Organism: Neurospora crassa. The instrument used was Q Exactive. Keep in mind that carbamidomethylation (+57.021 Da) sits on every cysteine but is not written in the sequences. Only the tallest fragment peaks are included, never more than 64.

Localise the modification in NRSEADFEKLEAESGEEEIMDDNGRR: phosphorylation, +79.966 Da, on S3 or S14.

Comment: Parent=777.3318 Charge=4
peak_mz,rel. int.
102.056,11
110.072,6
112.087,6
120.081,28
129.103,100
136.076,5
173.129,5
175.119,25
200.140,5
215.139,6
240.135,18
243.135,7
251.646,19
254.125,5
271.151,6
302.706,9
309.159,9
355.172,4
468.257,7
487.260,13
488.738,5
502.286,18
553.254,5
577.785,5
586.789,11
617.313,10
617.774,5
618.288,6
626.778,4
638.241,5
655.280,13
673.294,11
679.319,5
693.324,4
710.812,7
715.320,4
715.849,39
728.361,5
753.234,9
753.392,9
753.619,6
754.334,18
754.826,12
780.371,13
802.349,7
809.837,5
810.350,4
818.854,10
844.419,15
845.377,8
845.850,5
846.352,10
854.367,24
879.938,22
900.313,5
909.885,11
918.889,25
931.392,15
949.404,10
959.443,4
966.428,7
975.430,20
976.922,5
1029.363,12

The site is S3, that is, NRS(+79.97)EADFEKLEAESGEEEIMDDNGRR. Ion(s) y15++ at 854.367, y16++ at 918.889 and y17++ at 975.430: match for S3, no match for S14.

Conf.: 99%
Explained peaks:
102.056 E immonium
112.087 R-NH3 immonium
120.081 F immonium
136.076 b2++
175.119 y1
243.135 y4-NH3++
251.646 y4++
254.125 b2-NH3
271.151 b2
309.159 y5++
488.738 y8++
502.286 y4
553.254 y9++
586.789 b10-H3PO4++
617.313 y5
617.774 y10++
626.778 b10-H2O++
638.241 b5
655.280 b6-H3PO4
673.294 y11-H2O++
693.324 y18+++
710.812 y12++
715.320 y6-NH3
754.334 y13++
754.826 y13++ isotope
802.349 b7-H3PO4
809.837 y14-H2O++
810.350 y14-NH3++
818.854 y14++
845.377 y7-H2O
845.850 y15-NH3++
846.352 y7-NH3
854.367 y15++
900.313 b7
909.885 y16-H2O++
918.889 y16++
931.392 b8-H3PO4
959.443 y8-NH3
966.428 y17-H2O++
975.430 y17++
1029.363 b8